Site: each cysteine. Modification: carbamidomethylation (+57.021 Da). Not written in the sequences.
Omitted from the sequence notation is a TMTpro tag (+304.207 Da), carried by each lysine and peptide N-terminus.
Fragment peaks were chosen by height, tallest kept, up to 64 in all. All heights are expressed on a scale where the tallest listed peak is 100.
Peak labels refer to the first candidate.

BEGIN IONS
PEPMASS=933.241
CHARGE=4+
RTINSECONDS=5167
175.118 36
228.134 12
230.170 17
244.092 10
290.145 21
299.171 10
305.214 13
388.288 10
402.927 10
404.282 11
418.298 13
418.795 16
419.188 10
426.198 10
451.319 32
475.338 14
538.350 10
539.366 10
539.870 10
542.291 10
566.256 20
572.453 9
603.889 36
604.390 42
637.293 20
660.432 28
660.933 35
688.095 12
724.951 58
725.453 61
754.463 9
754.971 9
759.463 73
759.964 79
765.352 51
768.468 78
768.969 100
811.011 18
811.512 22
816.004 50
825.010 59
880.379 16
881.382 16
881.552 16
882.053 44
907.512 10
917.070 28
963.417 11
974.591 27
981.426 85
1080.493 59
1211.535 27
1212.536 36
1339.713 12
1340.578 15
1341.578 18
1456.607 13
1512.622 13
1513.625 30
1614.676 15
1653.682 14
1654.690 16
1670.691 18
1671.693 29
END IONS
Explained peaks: {"175.118": "y1 +R", "290.145": "y2 +D", "419.188": "y3 +E", "566.256": "y4 +F", "637.293": "y5 +A", "765.352": "y6 +Q", "880.379": "y7 +D", "981.426": "y8 +T", "1080.493": "y9 +V", "1211.535": "y10 +M", "1340.578": "y11 +E", "1512.622": "y13 +GD", "1670.691": "y15 +GT", "404.282": "b1 +V", "418.795": "b2^2 +K", "475.338": "b3^2 +L", "539.366": "b4^2 +Q", "603.889": "b5^2 +E", "660.432": "b6^2 +L", "724.951": "b7^2 +E", "768.468": "b8^2 +S", "825.010": "b9^2 +L", "881.552": "b10^2 +I", "917.070": "b11^2 +A", "963.417": "y8-H2O", "1653.682": "y15-NH3", "759.463": "b8-H2O^2", "816.004": "b9-H2O^2", "228.134": "int(NL)", "244.092": "int(DQ)", "299.171": "int(IAN)", "305.214": "cleaved tag", "539.870": "b4^2 13C", "604.390": "b5^2 13C", "660.933": "b6^2 13C", "725.453": "b7^2 13C", "759.964": "b8-H2O^2 13C", "768.969": "b8^2 13C", "881.382": "y7 13C", "1212.536": "y10 13C", "1341.578": "y11 13C", "1654.690": "y15-NH3 13C", "1671.693": "y15 13C"}
Assignment: VKLQELESLIANLGTGDEMVTDQAFEDR, near certain, 99%
Elemental formula: C149[13C]14H267N37[15N]4O55S
Explained intensity: 80%
Backbone bonds with an ion: 24 of 27
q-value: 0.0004
Protein match: Laminin subunit gamma-1 (LAMC1, P11047)
Location: 1047-1074

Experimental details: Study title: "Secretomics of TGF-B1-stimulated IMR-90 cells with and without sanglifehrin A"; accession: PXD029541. The sample comes from Homo sapiens. Recorded for this sample: strain: IMR-90; material: lung fibroblast culture supernatant (secretome); method: TMT multiplexed, Orbitrap Fusion Lumos; extract: tryptic peptides. Enzyme: trypsin.